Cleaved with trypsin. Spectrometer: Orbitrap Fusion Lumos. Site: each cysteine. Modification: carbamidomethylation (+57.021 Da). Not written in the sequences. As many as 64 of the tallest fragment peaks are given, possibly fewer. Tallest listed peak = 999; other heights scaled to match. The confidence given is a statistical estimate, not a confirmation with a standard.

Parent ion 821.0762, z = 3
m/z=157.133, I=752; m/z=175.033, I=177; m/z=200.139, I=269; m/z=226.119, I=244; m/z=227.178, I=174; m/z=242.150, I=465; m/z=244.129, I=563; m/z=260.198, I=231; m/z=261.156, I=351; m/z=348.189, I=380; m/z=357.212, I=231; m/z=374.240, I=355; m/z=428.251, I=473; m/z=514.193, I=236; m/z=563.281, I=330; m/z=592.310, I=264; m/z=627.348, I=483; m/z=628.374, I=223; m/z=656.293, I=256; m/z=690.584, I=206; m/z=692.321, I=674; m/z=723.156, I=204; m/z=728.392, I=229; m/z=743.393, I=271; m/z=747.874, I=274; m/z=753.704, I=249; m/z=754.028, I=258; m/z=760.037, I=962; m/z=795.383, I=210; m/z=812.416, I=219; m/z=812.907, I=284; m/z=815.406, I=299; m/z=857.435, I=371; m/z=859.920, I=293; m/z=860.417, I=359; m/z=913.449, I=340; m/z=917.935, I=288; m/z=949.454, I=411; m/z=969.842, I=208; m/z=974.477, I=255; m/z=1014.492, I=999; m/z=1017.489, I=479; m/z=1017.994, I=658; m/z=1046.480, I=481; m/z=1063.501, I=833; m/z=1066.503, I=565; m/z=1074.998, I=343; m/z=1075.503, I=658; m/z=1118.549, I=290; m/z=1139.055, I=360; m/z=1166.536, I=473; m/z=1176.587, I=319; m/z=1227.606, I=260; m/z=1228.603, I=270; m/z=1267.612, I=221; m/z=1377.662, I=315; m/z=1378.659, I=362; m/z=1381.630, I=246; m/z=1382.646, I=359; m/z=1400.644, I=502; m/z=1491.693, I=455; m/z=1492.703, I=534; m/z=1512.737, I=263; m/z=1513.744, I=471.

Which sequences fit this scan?
1. ALKDSLDNLNSNLNEKENTSNK | almost certain

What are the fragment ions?
1063.501: y_9; 157.133: a_2; 692.321: y_6; 1017.994: y_18^2 iso1; 1075.503: y_19^2 iso1; 1066.503: y_19-17^2; 244.129: y_2-17; 1492.703: y_13 iso1; 1046.480: y_9-17; 1017.489: y_18^2; 428.251: b_4; 1491.693: y_13; 949.454: y_8; 348.189: y_3; 857.435: b_8; 1378.659: y_12 iso1; 1139.055: y_20^2; 860.417: y_15^2 iso1; 261.156: y_2; 1074.998: y_19^2; 563.281: y_5; 1176.587: y_10; 1377.662: y_12; 815.406: p-17^3; 859.920: y_15^2; 747.874: b_14-18^2; 743.393: b_7; 357.212: int LKD; 628.374: b_6
Likely co-fragmented peptide: KGVENVTYSASMNLK/2 at m/z 820.91, with 260.198: y_2; 374.240: y_3; 592.310: y_5; 627.348: b_6; 728.392: b_7; 913.449: y_8; 1014.492: y_9; 1227.606: y_11; 1512.737: y_14